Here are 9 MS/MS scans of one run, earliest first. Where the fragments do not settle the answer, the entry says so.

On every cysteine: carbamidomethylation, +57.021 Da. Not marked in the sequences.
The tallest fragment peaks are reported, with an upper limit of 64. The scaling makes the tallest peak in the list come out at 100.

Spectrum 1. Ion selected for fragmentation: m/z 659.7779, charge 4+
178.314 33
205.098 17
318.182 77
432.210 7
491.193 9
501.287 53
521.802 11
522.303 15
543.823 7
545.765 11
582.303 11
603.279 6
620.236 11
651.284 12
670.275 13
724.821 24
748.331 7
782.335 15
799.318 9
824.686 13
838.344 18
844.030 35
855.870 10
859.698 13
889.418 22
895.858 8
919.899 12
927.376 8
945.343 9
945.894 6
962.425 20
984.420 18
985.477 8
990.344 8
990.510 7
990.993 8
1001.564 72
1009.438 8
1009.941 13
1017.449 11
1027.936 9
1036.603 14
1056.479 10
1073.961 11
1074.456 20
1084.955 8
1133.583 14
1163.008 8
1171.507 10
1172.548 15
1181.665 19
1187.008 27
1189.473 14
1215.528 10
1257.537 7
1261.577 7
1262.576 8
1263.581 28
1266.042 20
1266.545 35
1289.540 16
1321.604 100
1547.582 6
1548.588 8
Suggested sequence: CSEPEKVDKDNEDFQESNRM[Oxidation]Y
Reliability: 0.99
Fragment annotation: [(491.193, "c4"), (545.765, "c9++"), (603.279, "c10++"), (620.236, "c5"), (670.275, "z5"), (724.821, "c12++"), (748.331, "c6"), (782.335, "c13++"), (799.318, "z6"), (824.686, "c20+++"), (838.344, "z13++"), (855.870, "c14++"), (895.858, "z14++"), (919.899, "c15++"), (927.376, "z7"), (962.425, "c8"), (984.420, "c16++"), (1009.438, "z16++"), (1009.941, "z16++ M+1"), (1017.449, "y16++"), (1027.936, "c17++"), (1073.961, "z17++"), (1074.456, "z8"), (1084.955, "c18++"), (1163.008, "c19++"), (1171.507, "b10-NH3"), (1187.008, "z19++"), (1189.473, "z9"), (1547.582, "z12"), (1548.588, "z12+H")]

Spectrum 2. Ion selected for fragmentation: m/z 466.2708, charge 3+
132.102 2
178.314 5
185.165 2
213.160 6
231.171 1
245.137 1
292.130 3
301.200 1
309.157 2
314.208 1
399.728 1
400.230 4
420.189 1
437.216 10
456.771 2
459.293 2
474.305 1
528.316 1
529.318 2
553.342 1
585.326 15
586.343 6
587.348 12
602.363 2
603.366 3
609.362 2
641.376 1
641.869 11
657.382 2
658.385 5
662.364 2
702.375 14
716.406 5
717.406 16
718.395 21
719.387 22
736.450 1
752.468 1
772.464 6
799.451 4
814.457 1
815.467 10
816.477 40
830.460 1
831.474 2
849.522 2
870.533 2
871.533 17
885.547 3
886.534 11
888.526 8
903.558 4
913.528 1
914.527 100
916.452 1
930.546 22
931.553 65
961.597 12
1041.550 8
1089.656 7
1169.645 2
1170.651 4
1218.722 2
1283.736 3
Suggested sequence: YQQKPGQPPKLL
Reliability: 0.99
Fragment annotation: [(132.102, "y1"), (292.130, "b2"), (309.157, "c2"), (420.189, "b3"), (437.216, "c3"), (553.342, "y10++"), (585.326, "c10++"), (609.362, "z11++"), (641.869, "c11++"), (662.364, "c5"), (719.387, "c6"), (736.450, "z7"), (752.468, "y7"), (849.522, "y8"), (961.597, "z9"), (1041.550, "c9"), (1089.656, "z10"), (1169.645, "c10"), (1218.722, "z11+H")]

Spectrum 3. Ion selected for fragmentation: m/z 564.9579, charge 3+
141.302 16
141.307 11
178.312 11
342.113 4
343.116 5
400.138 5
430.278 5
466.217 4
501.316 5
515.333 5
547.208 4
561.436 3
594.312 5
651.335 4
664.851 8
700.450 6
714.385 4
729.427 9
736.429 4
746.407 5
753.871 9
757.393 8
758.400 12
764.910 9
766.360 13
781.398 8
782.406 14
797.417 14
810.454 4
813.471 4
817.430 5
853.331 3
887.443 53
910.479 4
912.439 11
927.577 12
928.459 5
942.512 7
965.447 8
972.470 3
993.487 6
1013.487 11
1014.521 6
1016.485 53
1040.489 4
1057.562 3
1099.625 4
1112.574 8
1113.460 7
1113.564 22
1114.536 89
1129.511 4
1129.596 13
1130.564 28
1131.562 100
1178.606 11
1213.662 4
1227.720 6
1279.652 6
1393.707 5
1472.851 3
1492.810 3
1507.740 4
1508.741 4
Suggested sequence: IGNKADLEAQRDVTY
Reliability: 0.90
Fragment annotation: [(430.278, "c4"), (501.316, "c5"), (664.851, "c12++"), (714.385, "c13++"), (729.427, "c7"), (753.871, "z13++"), (764.910, "c14++"), (965.447, "z8"), (1057.562, "c10"), (1213.662, "c11"), (1393.707, "b13-NH3"), (1507.740, "z13+H"), (1508.741, "z13+H M+1")]

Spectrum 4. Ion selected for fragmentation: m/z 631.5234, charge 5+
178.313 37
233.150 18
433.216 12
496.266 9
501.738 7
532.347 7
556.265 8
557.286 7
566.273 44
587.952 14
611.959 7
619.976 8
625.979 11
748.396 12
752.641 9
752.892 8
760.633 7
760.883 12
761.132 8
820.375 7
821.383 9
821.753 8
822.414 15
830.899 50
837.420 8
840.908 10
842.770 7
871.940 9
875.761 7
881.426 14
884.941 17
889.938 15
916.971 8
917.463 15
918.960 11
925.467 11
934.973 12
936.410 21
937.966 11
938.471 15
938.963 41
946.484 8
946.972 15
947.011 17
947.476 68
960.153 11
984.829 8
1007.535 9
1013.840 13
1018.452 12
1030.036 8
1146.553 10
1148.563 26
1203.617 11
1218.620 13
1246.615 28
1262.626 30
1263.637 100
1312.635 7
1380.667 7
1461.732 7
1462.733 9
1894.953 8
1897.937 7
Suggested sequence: VSVTKEGLELPEDEEEKKKM[Oxidation]EESKAKF
Reliability: 0.60
Fragment annotation: [(532.347, "c5"), (557.286, "y9++"), (822.414, "z7"), (837.420, "y21+++"), (1218.620, "y20-NH3++"), (1246.615, "y21-H2O++"), (1380.667, "b13-NH3"), (1894.953, "b17-H2O")]

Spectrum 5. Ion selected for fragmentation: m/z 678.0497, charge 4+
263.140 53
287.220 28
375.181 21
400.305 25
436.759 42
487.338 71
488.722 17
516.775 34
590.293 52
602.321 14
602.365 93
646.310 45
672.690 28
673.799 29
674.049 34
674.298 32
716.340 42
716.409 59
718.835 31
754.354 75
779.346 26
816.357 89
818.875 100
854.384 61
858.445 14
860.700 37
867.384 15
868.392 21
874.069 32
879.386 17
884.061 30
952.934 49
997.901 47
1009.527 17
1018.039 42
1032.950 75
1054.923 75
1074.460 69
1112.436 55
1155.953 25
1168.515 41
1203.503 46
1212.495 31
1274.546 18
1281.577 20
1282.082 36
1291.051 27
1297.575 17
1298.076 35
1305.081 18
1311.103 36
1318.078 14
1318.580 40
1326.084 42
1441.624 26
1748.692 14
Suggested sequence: LRISDNRCM[Oxidation]CPAENPGCRDQPF
Reliability: 0.99
Fragment annotation: [(263.140, "y2"), (287.220, "c2"), (375.181, "z3"), (400.305, "c3"), (436.759, "c7++"), (487.338, "c4"), (488.722, "y8++"), (516.775, "c8++"), (590.293, "c9++"), (602.365, "c5"), (646.310, "z5"), (673.799, "precursor-NH3++++"), (674.049, "precursor-NH3++++ M+1"), (674.298, "precursor-NH3++++ M+2"), (716.409, "c6"), (718.835, "c11++"), (754.354, "c12++"), (779.346, "c19+++"), (816.357, "b20+++"), (818.875, "c13++"), (854.384, "c21+++"), (860.700, "z21+++"), (867.384, "b14++"), (879.386, "y7"), (952.934, "c16++"), (997.901, "z16++"), (1032.950, "c17++"), (1054.923, "z17++"), (1074.460, "z9"), (1112.436, "z18++"), (1155.953, "z19++"), (1168.515, "c19++"), (1203.503, "z10"), (1212.495, "z20++"), (1274.546, "z11")]

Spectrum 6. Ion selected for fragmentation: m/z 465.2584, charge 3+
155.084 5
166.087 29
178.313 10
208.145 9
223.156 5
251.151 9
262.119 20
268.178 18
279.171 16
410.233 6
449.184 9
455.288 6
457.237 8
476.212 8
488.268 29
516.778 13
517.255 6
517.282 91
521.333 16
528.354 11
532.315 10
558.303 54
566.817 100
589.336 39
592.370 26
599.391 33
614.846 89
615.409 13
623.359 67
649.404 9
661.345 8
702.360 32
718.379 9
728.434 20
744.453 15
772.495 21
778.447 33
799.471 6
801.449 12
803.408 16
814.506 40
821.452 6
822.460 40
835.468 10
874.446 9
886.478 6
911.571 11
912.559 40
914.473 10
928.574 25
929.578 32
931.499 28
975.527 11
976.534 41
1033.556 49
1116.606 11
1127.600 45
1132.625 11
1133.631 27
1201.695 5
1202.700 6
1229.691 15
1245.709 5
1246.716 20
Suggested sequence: HIRPATEGPGVLF
Reliability: 0.99
Fragment annotation: [(155.084, "int GP"), (166.087, "y1"), (223.156, "a2"), (251.151, "b2"), (268.178, "c2"), (279.171, "y2"), (517.282, "c10++"), (521.333, "c4"), (532.315, "y5"), (558.303, "b11++"), (566.817, "c11++"), (589.336, "y6"), (592.370, "c5"), (614.846, "b12++"), (623.359, "c12++"), (702.360, "z7"), (718.379, "y7"), (803.408, "z8"), (821.452, "c7-H"), (822.460, "c7"), (874.446, "z9"), (975.527, "c9-H"), (976.534, "c9"), (1033.556, "c10"), (1127.600, "z11"), (1132.625, "c11"), (1245.709, "c12")]

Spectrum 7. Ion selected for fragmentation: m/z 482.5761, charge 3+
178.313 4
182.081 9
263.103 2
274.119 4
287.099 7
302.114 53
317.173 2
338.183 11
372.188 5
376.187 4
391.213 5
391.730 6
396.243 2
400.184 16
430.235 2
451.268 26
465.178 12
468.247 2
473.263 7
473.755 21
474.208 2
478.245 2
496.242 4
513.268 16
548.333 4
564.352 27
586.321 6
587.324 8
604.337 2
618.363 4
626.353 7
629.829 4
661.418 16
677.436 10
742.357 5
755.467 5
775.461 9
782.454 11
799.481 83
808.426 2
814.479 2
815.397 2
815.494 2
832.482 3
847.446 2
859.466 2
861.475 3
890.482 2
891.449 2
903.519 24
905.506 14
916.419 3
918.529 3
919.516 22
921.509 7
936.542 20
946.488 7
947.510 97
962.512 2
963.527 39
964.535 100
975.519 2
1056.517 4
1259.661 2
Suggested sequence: NMKSGIGRNWPW
Reliability: 0.90
Fragment annotation: [(391.213, "c3"), (478.245, "c4"), (629.829, "c11++"), (742.357, "z5"), (815.397, "y6"), (861.475, "c8"), (975.519, "c9"), (1056.517, "z9")]

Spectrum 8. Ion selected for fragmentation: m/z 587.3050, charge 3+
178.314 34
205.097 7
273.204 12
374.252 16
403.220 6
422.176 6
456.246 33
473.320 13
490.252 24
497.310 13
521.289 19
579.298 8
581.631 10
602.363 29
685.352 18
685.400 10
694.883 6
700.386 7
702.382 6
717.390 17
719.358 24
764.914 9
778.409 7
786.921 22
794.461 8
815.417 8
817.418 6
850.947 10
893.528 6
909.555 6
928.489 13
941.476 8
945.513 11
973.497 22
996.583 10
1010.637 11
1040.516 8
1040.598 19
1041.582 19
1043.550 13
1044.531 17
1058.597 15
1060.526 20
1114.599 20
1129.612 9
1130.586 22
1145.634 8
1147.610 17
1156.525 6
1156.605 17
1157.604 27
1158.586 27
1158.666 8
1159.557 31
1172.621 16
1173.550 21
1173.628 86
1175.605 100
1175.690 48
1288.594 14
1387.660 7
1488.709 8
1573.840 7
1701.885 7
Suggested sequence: RVTVEDKDLVNTANW
Reliability: 0.99
Fragment annotation: [(205.097, "y1"), (273.204, "c2"), (374.252, "c3"), (473.320, "c4"), (581.631, "precursor-NH3+++"), (602.363, "c5"), (717.390, "c6"), (778.409, "b14++"), (786.921, "c14++"), (817.418, "y7"), (1044.531, "z9"), (1159.557, "z10"), (1288.594, "z11"), (1387.660, "z12"), (1488.709, "z13")]

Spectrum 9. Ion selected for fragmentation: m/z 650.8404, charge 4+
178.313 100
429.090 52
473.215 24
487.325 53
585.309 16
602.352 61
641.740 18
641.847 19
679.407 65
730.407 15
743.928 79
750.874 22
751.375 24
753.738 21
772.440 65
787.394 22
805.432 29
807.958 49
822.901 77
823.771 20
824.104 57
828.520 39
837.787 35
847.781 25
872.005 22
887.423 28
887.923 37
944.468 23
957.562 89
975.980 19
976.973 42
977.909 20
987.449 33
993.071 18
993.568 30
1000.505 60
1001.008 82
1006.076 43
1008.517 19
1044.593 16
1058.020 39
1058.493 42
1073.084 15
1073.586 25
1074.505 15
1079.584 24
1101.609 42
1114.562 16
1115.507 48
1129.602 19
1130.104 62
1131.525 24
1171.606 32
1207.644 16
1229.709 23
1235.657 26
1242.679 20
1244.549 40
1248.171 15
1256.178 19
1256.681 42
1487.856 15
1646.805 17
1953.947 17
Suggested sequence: DKILDLIESGKKEGAKLECGGGPW
Reliability: 0.99
Fragment annotation: [(473.215, "y5"), (487.325, "c4"), (602.352, "c5"), (679.407, "c12++"), (743.928, "c13++"), (750.874, "z14++"), (751.375, "z14++ M+1"), (753.738, "c21+++"), (772.440, "c14++"), (787.394, "y15++"), (807.958, "c15++"), (822.901, "z16++"), (823.771, "z23+++"), (824.104, "z23+++ M+1"), (828.520, "c7"), (872.005, "c16++"), (887.423, "z17++"), (887.923, "z17++ M+1"), (957.562, "c8"), (987.449, "z9"), (993.071, "c18++"), (993.568, "c18++ M+1"), (1000.505, "z19++"), (1001.008, "z19++ M+1"), (1008.517, "y19++"), (1044.593, "c9"), (1058.020, "z20++"), (1058.493, "z10"), (1073.084, "c19++"), (1073.586, "c19++ M+1"), (1074.505, "y10"), (1101.609, "c10"), (1114.562, "z21++"), (1115.507, "z11"), (1130.104, "c21++"), (1131.525, "y11"), (1229.709, "c11"), (1244.549, "z12")]

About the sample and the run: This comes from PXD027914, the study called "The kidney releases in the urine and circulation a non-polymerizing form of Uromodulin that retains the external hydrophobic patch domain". The sample was obtained from Homo sapiens. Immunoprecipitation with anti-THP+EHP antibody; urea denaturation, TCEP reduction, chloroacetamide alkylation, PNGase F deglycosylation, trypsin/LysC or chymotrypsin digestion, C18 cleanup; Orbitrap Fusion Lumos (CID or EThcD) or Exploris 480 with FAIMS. Sample details: method: Orbitrap Fusion Lumos, chymotrypsin digest, EThcD. The proteins underwent chymotrypsin digestion. The spectra were recorded with EThcD fragmentation.